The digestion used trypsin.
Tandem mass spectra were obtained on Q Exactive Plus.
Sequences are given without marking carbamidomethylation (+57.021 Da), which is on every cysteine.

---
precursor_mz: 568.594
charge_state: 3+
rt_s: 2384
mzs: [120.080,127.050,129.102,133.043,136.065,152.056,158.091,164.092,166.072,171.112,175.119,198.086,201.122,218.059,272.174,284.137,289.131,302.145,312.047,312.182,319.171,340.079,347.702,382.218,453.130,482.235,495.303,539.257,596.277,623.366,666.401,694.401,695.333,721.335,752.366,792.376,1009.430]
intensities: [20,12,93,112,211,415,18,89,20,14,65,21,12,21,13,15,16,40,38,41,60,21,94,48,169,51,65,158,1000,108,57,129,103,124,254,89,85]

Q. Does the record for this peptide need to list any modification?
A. Yes, the peptide is modified: phosphorylation on S4.

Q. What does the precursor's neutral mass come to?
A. 1702.760 Da = 3 × (m/z − 1.00728).

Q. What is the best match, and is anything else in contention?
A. GRVS(ph)LAGACGVGGYGSR (prob. 99%)

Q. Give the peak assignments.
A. Imm-C(cam) 133.043, y1-NH3 158.091, y1 175.119, int CG 218.059, y3-NH3 302.145, b7-H3PO4^2 312.182, y3 319.171, b8-H3PO4^2 347.702, b4-H3PO4 382.218, y4 482.235, b5-H3PO4 495.303, y5 539.257, y6 596.277, b7-H3PO4 623.366, b8-H3PO4 694.401, b7 721.335, y8 752.366, b8 792.376, b10 1009.430

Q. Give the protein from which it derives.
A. Keratin, type II cytoskeletal 5 (KRT5, P13647), residues 47 to 63.

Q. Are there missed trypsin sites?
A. 1, on the C-terminal side of R2.

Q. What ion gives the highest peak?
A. Peak m/z 596.277 -> y6: the last 6 residues (GGYGSR), charge 1+.